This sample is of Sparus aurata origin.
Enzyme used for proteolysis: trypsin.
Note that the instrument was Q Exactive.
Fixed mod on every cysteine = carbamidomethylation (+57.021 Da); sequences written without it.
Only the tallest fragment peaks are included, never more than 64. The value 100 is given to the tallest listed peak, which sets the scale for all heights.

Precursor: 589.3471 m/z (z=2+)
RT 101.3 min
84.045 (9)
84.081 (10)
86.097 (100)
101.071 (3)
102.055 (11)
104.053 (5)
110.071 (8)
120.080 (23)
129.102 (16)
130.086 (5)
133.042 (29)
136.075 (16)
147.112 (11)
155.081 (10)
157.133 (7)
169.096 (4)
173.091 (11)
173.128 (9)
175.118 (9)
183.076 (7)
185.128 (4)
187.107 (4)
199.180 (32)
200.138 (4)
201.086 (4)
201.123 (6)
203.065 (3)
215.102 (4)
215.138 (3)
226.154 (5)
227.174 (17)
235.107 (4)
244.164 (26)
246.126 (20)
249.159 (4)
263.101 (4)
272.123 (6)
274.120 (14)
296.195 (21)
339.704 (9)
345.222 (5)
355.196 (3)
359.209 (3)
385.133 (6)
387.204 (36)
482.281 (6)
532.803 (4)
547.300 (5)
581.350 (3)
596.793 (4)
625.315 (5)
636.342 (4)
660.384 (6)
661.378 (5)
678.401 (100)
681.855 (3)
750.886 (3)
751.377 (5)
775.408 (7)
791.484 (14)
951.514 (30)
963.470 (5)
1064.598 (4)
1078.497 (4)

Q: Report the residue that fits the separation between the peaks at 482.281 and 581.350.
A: A difference of 99.069 is observed; it matches valine (V), residue mass 99.068.

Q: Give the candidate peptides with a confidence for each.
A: ILCIPVHGLR
Estimated probability: 0.99

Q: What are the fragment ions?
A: {"86.097": "immonium L/I", "110.071": "immonium H", "133.042": "immonium C(cam)", "175.118": "y1", "199.180": "a2", "227.174": "b2", "246.126": "int LC-CO", "274.120": "int LC", "339.704": "y6(2+)", "345.222": "y3", "359.209": "a3", "387.204": "b3", "482.281": "y4", "532.803": "y9(2+)", "581.350": "y5", "661.378": "y6-NH3", "678.401": "y6", "791.484": "y7", "951.514": "y8", "1064.598": "y9"}